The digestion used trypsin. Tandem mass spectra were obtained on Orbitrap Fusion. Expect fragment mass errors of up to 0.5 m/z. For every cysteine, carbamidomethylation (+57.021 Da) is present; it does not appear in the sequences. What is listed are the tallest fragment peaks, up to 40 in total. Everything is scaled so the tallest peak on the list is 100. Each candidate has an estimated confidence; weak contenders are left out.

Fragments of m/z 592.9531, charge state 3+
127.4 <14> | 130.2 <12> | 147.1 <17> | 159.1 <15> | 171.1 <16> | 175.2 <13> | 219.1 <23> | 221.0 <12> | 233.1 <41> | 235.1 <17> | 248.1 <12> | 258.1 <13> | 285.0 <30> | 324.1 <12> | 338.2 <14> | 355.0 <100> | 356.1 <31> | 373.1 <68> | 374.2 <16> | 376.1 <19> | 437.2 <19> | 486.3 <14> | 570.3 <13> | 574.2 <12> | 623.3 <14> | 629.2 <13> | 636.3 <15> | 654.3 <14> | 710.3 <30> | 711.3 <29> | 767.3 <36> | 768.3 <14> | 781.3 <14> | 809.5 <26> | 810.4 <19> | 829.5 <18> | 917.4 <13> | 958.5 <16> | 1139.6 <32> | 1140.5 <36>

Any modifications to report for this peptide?
No, there is none to report.

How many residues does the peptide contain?
A total of 15 residues.

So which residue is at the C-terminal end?
Residue: lysine (K).

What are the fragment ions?
y1 147.1
y3 373.1
y4 486.3
y5 623.3
y6 710.3
y7 809.5
y10 1139.6
y10²⁺ 570.3
y11²⁺ 636.3
b3 376.1
y2-H2O 258.1
a2 233.1
W immonium 159.1
y3 isotope 374.2

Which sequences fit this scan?
* IFDMMGSWVSHLPEK (confident, 99%)